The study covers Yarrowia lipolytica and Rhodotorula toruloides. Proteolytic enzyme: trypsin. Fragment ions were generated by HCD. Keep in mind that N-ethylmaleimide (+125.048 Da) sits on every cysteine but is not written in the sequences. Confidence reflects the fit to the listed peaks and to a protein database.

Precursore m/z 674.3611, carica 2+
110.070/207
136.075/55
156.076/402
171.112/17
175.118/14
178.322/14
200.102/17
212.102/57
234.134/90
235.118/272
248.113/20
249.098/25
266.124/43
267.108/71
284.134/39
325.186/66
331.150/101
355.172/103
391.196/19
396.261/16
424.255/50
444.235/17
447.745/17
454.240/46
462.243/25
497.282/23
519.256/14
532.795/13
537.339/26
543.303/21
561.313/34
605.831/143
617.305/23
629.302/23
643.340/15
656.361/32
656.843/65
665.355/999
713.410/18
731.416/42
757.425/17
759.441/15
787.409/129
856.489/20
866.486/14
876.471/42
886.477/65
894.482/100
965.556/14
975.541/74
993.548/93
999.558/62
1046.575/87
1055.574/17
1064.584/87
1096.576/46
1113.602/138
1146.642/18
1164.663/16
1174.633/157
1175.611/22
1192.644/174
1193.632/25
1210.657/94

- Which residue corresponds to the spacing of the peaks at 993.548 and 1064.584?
  They sit 71.036 apart, and that matches alanine (A) (residue mass 71.037).

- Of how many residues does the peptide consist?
  12 residues long.

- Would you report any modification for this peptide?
  Negative.

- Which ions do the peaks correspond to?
  m/z 156.076: y1
m/z 284.134: y2
m/z 355.172: y3
m/z 454.240: y4
m/z 617.305: y5
m/z 787.409: y7
m/z 886.477: y8
m/z 999.558: y9
m/z 1113.602: y10
m/z 1210.657: y11
m/z 605.831: y11(2+)
m/z 235.118: b2
m/z 462.243: b4
m/z 561.313: b5
m/z 731.416: b7
m/z 894.482: b8
m/z 447.745: b8(2+)
m/z 993.548: b9
m/z 497.282: b9(2+)
m/z 1064.584: b10
m/z 532.795: b10(2+)
m/z 1192.644: b11
m/z 266.124: y2-18
m/z 267.108: y2-17
m/z 1096.576: y10-17
m/z 1193.632: y11-17
m/z 331.150: b3-18
m/z 444.235: b4-18
m/z 543.303: b5-18
m/z 713.410: b7-18
m/z 876.471: b8-18
m/z 975.541: b9-18
m/z 1046.575: b10-18
m/z 1174.633: b11-18
m/z 1175.611: b11-17
m/z 866.486: a8
m/z 965.556: a9
m/z 665.355: parent-18(2+)
m/z 171.112: int IG
m/z 200.102: int AQ
m/z 212.102: int PN
m/z 325.186: int PNL
m/z 391.196: int GYVA
m/z 424.255: int PNLV
m/z 537.339: int PNLVI
m/z 110.070: imm H
m/z 136.075: imm Y

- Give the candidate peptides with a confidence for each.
  HPNLVIGYVAQH
Assignment confidence: high
Runners-up: nothing close

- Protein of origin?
  Elongation factor 3 (Rt10032_c08g3424, A0A511KGA9, Rhodotorula toruloides), residues 763 to 774; number of other genes with the same peptide: 2.